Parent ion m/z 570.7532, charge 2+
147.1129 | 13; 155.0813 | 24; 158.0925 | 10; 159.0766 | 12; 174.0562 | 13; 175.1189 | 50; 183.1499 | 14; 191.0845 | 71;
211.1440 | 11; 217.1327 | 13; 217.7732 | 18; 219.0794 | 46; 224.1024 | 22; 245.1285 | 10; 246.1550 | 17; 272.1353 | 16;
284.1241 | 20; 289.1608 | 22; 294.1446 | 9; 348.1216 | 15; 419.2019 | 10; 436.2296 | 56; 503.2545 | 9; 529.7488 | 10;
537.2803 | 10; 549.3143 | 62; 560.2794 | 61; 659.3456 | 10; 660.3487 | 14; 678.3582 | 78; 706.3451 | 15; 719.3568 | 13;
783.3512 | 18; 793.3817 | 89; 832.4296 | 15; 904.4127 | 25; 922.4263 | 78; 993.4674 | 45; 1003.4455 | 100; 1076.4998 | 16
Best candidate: M(+15.99)AEDELFNR [near certain, 99%]
Monoisotopic mass: 1139.4917 Da; Matched intensity: 63%; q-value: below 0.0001; Species: Homo sapiens; Measured neutral mass: 1139.492 Da
Peak annotations: 175.12 y1; 289.16 y2; 436.23 y3; 549.31 y4; 678.36 y5; 793.38 y6; 922.43 y7; 993.47 y8; 219.08 b2; 348.12 b3; 158.09 y1-17; 272.14 y2-17; 419.20 y3-17; 660.35 y5-18; 904.41 y7-18; 155.08 b2-64; 284.12 b3-64; 191.08 a2

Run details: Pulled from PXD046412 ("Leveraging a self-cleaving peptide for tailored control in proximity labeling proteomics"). The sample was taken from Homo sapiens. Sample conditions: material: cells; extract: streptavidin pull-down of biotinylated proteins. Cleavage enzyme: trypsin. MS/MS acquired on Q Exactive HF. Fragments with a clear isotope pattern were recalculated as singly charged ions.